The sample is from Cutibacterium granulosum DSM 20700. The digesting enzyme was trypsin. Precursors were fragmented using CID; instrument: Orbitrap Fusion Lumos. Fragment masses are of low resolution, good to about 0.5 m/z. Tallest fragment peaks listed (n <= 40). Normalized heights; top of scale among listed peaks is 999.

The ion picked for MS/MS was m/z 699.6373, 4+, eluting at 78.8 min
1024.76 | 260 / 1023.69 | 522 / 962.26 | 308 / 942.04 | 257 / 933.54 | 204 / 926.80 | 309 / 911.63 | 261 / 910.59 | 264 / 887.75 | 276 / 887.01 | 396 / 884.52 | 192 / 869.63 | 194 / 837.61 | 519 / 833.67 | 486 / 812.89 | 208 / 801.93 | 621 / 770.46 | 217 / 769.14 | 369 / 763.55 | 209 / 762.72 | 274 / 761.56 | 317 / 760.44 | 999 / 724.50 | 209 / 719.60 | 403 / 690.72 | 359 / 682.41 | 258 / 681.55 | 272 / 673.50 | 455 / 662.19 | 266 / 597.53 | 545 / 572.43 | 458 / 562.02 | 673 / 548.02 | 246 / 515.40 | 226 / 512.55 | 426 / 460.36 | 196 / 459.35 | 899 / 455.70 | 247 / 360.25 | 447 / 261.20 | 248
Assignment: VIAAHGTLFIVAEDVEGEALSTLVVNK
Confidence in the match: 99%
Modified residues: none
Molecular formula: C126H207N31O40
Calculated mass: 2794.5117 Da
Matched intensity: 73%
Bond coverage: 16 of 26
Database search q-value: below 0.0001
Observed mass: 2794.520 Da
Ion assignments:
mz,ion
261.20,y2
360.25,y3
455.70,b9++
459.35,y4
460.36,y4 iso1
512.55,b10++
562.02,b11++
572.43,y5
597.53,b12++
662.19,b13++
673.50,y6
719.60,b14++
760.44,y7
761.56,y7 iso1
769.14,b15++
801.93,y15++
833.67,b16++
837.61,y16++
887.01,y17++
910.59,b9
926.80,b18++
962.26,b19++
1023.69,b10
1024.76,b10 iso1